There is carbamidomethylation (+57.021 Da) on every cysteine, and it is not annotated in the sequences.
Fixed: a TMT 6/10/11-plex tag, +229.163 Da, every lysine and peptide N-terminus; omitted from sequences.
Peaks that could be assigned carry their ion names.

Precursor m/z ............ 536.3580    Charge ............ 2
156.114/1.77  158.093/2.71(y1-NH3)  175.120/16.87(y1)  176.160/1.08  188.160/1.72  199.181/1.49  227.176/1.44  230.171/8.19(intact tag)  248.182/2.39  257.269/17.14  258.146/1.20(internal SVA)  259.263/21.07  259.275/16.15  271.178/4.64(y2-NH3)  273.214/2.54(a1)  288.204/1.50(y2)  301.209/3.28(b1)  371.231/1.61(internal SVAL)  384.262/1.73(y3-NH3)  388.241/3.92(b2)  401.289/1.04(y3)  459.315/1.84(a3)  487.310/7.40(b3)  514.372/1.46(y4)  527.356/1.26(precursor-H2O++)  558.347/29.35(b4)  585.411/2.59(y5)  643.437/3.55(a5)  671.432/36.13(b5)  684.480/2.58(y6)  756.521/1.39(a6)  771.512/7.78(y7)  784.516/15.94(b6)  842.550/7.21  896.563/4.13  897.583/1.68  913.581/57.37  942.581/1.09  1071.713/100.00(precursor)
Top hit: ASVALLLR (prob. 99%)
PTMs: only the fixed ones; Elemental formula: C46[13C]4H91N12[15N]O12; Calculated monoisotopic mass: 1070.7015 Da; Precursor error: -0.0 ppm; Explained intensity: 66%; Organism: Bacillus subtilis

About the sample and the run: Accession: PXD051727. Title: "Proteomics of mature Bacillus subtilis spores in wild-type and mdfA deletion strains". The sample is from Bacillus subtilis PY79. The sample: strain: PY79; material: mature spores; extract: high pH reversed-phase peptide fraction; fraction: 8. Proteins were proteolysed with trypsin. Instrument: Orbitrap Fusion.